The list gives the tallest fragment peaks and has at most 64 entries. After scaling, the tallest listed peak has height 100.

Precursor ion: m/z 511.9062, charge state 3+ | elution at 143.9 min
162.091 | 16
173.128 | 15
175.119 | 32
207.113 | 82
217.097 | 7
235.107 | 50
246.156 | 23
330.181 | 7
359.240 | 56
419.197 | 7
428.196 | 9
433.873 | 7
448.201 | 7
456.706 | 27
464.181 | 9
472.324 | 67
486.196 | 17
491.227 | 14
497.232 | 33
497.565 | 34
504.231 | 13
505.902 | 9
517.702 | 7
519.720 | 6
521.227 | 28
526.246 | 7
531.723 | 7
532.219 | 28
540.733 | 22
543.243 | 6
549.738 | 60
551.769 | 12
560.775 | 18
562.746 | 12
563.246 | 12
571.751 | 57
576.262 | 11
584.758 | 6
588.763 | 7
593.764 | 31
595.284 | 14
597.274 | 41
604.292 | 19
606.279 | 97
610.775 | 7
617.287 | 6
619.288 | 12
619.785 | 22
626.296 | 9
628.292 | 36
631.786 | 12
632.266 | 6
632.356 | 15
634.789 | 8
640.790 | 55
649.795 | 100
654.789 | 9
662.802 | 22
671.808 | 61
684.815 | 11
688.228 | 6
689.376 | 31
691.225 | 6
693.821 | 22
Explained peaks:
y1: 175.119
y2: 246.156
y3: 359.240
y4: 472.324
y5: 632.356
y6: 689.376
y10^2+: 593.764
y11^3+: 433.873
y12^2+: 693.821
b2: 235.107
y10-18^2+: 584.758
y12-18^2+: 684.815
b2-18: 217.097
b3-18: 330.181
a2: 207.113
precursor-18^3+: 505.902
ID: FSITETLGC(+57.02)ILAR with an iron(III) ion in place of three protons (+52.911 Da) (unlocalised) (0.90)
Precursor neutral mass: 1532.697 Da

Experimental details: The material is from Arabidopsis thaliana. Digestion was done with trypsin.